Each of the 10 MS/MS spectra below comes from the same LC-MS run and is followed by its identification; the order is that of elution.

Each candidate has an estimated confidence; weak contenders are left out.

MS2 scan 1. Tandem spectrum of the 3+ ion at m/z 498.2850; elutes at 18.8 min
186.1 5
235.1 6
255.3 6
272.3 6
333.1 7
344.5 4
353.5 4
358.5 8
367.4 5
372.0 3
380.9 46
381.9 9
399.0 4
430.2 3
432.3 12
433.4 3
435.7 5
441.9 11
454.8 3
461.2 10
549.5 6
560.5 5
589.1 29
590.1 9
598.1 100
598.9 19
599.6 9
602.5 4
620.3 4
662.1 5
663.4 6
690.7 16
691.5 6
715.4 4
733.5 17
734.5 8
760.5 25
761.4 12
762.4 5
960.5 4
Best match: IGKPHTVPCKVTGR
ID confidence: good, 90%
Observed mass: 1491.833 Da
Fragment annotation: 333.1: y3 +TGR, 432.3: y4 +V, 560.5: y5 +K, 663.4: y6 +C, 760.5: y7 +P, 380.9: y7(2+), 430.2: y8(2+) +V, 960.5: y9 +T, 549.5: y10(2+) +H, 598.1: y11(2+) +P, 662.1: y12(2+) +K, 441.9: y12(3+), 690.7: y13(2+) +G, 733.5: b7, 367.4: b7(2+), 715.4: b7-H2O, 358.5: b7-H2O(2+), 433.4: y4+i, 734.5: b7+i, 761.4: y7+i

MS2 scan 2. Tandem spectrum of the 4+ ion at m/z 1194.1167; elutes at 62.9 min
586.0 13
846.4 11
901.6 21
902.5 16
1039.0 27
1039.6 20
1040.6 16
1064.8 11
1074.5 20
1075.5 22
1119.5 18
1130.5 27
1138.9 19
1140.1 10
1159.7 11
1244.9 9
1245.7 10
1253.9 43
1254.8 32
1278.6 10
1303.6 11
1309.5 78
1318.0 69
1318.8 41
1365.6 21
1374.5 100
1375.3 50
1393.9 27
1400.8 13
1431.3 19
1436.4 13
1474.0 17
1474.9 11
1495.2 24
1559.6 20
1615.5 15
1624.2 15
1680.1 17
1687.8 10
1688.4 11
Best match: LLQLKSEEMQTVQQEQLLQETQALQQSFLSEKDSLLQRER
ID confidence: good, 90%
Theoretical neutral mass: 4772.4655 Da; Precursor mass error: -5.8 ppm; Observed mass: 4772.438 Da
Fragment annotation: 901.6: y7, 1039.0: y17(2+), 1074.5: y18(2+) +A, 1253.9: y21(2+) +ETQ, 1318.0: y22(2+) +Q, 1374.5: y23(2+) +L, 1495.2: y25(2+) +QL, 1559.6: y26(2+) +E, 1687.8: y28(2+) +QQ, 1278.6: y32(3+), 1436.4: y36(3+), 1400.8: b12, 1474.0: y12 or y37(3+)

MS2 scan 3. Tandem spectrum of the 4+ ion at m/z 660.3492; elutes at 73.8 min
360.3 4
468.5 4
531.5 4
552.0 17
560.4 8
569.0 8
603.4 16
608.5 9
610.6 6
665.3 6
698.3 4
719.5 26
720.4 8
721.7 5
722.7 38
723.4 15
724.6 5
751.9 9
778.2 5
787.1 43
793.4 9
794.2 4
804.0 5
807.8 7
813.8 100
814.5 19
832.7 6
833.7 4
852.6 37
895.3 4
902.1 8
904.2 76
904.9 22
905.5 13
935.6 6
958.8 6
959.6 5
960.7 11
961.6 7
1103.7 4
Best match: SLGKYGIICMEDLIHEIYTVGKR
ID confidence: good, 90%
Observed mass: 2637.368 Da
Fragment annotation: 560.4: y5, 552.0: y9(2+), 608.5: y10(2+) +I, 722.7: y12(2+) +DL, 787.1: y13(2+) +E, 852.6: y14(2+) +M, 904.2: y15(2+) +C, 603.4: y15(3+), 960.7: y16(2+) +I, 751.9: y19(3+) +YGI, 813.8: y21(3+) +GK, 719.5: b7, 832.7: b8 +I, 935.6: b9 +C, 468.5: b9(2+), 902.1: b16(2+), 958.8: b17(2+) +I, 814.5: b8-H2O, 720.4: b7+i, 833.7: b8+i

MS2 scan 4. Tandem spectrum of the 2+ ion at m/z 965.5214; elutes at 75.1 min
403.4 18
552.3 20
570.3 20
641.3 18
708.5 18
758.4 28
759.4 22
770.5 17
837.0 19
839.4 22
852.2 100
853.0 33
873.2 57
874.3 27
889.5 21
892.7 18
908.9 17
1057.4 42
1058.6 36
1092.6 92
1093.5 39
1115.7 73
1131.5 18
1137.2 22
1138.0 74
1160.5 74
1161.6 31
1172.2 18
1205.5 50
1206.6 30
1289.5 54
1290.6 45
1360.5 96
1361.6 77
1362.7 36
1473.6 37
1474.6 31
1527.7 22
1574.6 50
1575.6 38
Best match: NIKTIAECLADELINAAK
ID confidence: good, 90%
Observed mass: 1929.028 Da
Fragment annotation: 758.4: y7, 1057.4: y10 +LAD, 1160.5: y11 +C, 1289.5: y12 +E, 1360.5: y13 +A, 1473.6: y14 +I, 1574.6: y15 +T, 852.2: y16(2+) +K, 908.9: y17(2+) +I, 570.3: b5, 641.3: b6 +A, 770.5: b7 +E, 1527.7: b14, 552.3: b5-H2O, 873.2: y8 or b8, 1058.6: y10+i, 1161.6: y11+i, 1290.6: y12+i, 1361.6: y13+i, 1474.6: y14+i, 1575.6: y15+i

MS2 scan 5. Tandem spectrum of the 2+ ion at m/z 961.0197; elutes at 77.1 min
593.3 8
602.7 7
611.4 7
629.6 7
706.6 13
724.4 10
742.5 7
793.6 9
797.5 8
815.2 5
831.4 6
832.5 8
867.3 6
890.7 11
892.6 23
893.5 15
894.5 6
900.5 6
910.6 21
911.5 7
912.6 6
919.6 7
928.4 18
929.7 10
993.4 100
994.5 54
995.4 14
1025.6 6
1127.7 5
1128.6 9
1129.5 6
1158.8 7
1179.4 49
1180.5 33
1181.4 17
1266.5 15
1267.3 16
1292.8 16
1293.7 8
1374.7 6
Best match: LSTLTLLWPCPMTFVAK
ID confidence: good, 90%
Observed mass: 1920.025 Da
Fragment annotation: 793.6: y7, 993.4: y9 +PC, 1179.4: y10 +W, 1292.8: y11 +L, 629.6: b6, 742.5: b7 +L, 928.4: b8 +W, 1025.6: b9 +P, 1128.6: b10 +C, 611.4: b6-H2O, 724.4: b7-H2O, 910.6: b8-H2O, 900.5: a8, 911.5: b8-H2O+i, 994.5: y9+i, 1129.5: b10+i, 1180.5: y10+i, 1293.7: y11+i

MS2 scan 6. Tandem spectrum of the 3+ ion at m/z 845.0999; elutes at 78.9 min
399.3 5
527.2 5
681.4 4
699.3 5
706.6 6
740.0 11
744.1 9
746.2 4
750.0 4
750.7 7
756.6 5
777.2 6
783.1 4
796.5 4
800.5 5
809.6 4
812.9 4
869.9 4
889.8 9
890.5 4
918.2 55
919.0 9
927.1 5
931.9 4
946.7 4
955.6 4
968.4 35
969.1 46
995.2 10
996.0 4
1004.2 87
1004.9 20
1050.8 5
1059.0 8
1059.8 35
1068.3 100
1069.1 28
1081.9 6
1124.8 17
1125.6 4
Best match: ADVIQATGDAICIFRELQCLTPR
ID confidence: good, 90%
Observed mass: 2532.278 Da
Fragment annotation: 740.0: y12(2+), 796.5: y13(2+) +I, 889.8: y15(2+) +DA, 918.2: y16(2+) +G, 968.4: y17(2+) +T, 1004.2: y18(2+) +A, 1068.3: y19(2+) +Q, 1124.8: y20(2+) +I, 399.3: b4, 527.2: b5 +Q, 995.2: y18-H2O(2+), 1059.0: y19-H2O(2+), 681.4: b7-H2O

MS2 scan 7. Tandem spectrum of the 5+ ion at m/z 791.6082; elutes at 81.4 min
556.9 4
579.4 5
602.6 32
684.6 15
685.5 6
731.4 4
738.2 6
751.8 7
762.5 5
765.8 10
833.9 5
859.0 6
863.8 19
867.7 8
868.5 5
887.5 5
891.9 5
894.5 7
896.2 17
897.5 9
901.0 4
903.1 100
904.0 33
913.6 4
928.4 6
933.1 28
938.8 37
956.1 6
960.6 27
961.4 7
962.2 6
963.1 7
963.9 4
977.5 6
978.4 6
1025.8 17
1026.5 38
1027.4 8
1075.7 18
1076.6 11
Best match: NINITKDLLDLLVEAKQEVPSWLENMAYEHHYK
ID confidence: good, 90%
Theoretical neutral mass: 3953.0033 Da; Precursor mass error: +0.3 ppm; Observed mass: 3953.005 Da
Fragment annotation: 903.1: y14(2+), 863.8: y21(3+), 938.8: y23(3+) +LL, 897.5: b16(2+), 1026.5: b18(2+) +QE, 1075.7: b19(2+) +V

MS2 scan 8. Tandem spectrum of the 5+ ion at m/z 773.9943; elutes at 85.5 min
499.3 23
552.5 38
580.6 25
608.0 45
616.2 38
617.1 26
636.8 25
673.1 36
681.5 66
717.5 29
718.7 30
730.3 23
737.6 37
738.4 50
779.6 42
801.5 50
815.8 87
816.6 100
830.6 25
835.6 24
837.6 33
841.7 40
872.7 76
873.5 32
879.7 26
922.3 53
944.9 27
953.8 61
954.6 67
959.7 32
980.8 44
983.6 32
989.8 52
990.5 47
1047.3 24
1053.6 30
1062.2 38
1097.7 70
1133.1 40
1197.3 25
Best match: TDLRFQSAAIGALQEASEAYLVGLFEDTNLCAIHAK
ID confidence: good, 90%
Observed mass: 3864.935 Da
Fragment annotation: 681.5: y12(2+), 989.8: y18(2+), 1097.7: y20(2+) +SE, 1133.1: y21(2+) +A, 841.7: y23(3+) +QE, 959.7: y27(3+), 552.5: b10(2+), 580.6: b11(2+) +G, 673.1: b13(2+) +AL, 801.5: b15(2+) +QE, 944.9: b18(2+) +ASE, 980.8: b19(2+) +A, 1062.2: b20(2+) +Y, 616.2: b12(2+) or b5-NH3

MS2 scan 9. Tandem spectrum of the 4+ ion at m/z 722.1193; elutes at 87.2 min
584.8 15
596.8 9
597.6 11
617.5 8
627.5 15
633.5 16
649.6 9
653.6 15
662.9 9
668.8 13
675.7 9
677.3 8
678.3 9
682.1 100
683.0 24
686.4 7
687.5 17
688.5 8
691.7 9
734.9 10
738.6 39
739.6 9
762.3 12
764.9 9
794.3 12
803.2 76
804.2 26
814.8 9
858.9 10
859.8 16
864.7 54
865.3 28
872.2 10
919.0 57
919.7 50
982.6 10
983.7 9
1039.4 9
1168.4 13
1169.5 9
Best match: MYDYHVLDMIELGIENFVSLKDIK
ID confidence: good, 90%
Theoretical neutral mass: 2884.4391 Da; Precursor mass error: +3.1 ppm; Observed mass: 2884.448 Da
Fragment annotation: 596.8: y10(2+), 653.6: y11(2+) +I, 682.1: y12(2+) +G, 738.6: y13(2+) +L, 803.2: y14(2+) +E, 859.8: y15(2+) +I, 982.6: y17(2+) +DM, 1039.4: y18(2+) +L, 864.7: y22(3+), 919.0: y23(3+) +Y, 1168.4: b9, 584.8: b9(2+), 762.3: b12(2+) +IEL, 686.4: y6-NH3, 1169.5: b9+i

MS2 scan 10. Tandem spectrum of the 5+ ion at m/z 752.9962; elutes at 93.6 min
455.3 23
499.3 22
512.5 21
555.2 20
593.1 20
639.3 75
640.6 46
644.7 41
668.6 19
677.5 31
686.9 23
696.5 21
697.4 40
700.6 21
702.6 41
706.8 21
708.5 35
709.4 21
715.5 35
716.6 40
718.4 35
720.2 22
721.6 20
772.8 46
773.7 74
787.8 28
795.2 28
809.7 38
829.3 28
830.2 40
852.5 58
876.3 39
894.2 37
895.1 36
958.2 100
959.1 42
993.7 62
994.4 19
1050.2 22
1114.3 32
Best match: LAPEEVPLSAEAQAQQLAQELAWCVEQLELGLKR
ID confidence: good, 90%
Observed mass: 3759.945 Da
Fragment annotation: 715.5: y6, 593.1: y10(2+), 894.2: y15(2+), 958.2: y16(2+) +Q, 993.7: y17(2+) +A, 1050.2: y18(2+) +L, 700.6: y18(3+), 1114.3: y19(2+) +Q, 809.7: y21(3+) +AQ, 852.5: y22(3+) +Q, 639.3: b6, 668.6: b13(2+), 455.3: y4-H2O

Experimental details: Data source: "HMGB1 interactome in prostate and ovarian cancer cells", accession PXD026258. The sample was obtained from Homo sapiens. Digestion of the proteins employed trypsin. The fragmentation method was CID, and the measurements were made on LTQ Orbitrap Velos. Fragments were measured at unit resolution, so match them within 0.5 m/z.